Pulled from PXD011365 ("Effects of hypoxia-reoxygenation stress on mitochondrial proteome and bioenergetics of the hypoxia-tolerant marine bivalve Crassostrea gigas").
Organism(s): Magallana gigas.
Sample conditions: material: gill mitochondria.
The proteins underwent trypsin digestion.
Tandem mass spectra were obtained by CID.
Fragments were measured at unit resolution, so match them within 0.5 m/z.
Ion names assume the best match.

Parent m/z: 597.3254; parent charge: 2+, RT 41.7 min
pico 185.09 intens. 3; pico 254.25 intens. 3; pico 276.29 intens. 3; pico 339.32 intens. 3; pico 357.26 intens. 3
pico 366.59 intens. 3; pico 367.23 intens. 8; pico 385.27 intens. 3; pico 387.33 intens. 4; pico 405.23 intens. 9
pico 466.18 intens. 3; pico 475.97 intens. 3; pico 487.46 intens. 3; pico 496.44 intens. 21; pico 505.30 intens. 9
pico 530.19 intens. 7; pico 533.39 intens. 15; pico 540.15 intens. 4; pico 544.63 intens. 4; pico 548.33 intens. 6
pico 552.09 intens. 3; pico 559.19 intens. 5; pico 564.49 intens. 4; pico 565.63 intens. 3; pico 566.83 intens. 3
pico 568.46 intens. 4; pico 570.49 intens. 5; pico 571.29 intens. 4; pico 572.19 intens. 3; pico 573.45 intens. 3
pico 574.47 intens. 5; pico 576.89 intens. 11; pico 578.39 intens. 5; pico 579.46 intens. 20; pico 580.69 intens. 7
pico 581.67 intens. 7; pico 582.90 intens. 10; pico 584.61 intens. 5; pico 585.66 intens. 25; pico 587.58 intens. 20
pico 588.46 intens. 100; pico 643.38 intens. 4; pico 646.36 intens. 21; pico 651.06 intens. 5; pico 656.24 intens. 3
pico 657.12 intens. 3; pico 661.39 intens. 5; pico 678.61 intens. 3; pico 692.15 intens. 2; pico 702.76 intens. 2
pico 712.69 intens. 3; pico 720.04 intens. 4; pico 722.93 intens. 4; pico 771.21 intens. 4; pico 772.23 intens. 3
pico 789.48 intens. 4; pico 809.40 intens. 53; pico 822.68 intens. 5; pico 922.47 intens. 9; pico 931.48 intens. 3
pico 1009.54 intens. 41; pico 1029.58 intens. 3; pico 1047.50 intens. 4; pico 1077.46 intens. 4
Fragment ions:
  185.09 b2
  254.25 b3-H2O
  276.29 y2
  357.26 a4
  367.23 b4-H2O
  385.27 b4
  405.23 y3
  496.44 y8-H2O^2+
  505.30 y8^2+
  533.39 y4
  548.33 b5
  588.46 prec-H2O^2+
  643.38 b6-H2O
  646.36 y5
  661.39 b6
  789.48 b7
  809.40 y6
  922.47 y7
  1009.54 y8
  1029.58 b9-H2O
  1047.50 b9
ID: LASIYLQEEK (secure)
Modified residues: none | Calculated mass: 1192.6340 Da | Precursor error: +1.9 ppm | Neutral mass: 1192.636 Da